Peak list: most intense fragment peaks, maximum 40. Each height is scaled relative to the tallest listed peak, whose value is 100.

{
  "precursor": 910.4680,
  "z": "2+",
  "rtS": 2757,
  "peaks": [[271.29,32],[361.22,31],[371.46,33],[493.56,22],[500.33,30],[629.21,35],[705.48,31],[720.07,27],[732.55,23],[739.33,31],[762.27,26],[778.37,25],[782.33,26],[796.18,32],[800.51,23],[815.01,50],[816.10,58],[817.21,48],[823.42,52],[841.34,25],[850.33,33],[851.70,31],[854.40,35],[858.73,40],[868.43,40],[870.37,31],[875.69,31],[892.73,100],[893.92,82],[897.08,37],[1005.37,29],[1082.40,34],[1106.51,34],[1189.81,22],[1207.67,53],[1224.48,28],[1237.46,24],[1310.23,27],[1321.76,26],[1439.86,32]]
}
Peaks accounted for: 361.22 -> y3; 705.48 -> y6; 1005.37 -> y9; 1106.51 -> y10; 1207.67 -> y11; 500.33 -> b5; 823.42 -> b16 2+
Top hit: GLDITLTTTAKNDDEGR
Match confidence: 0.90
Intensity explained: 18% | Bonds covered: 7 of 16 | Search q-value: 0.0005 | Stretches of unproven order: G1-T5, T9-K11, N12-D14, E15-G16

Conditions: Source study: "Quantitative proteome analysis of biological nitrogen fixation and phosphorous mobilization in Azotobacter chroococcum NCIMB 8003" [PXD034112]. Sample details: organism: Azotobacter chroococcum; strain: NCIMB 8003; material: cells. Digestion was done with trypsin. MS instrument: Orbitrap Fusion | fragmentation: CID. Expect fragment mass errors of up to 0.5 m/z.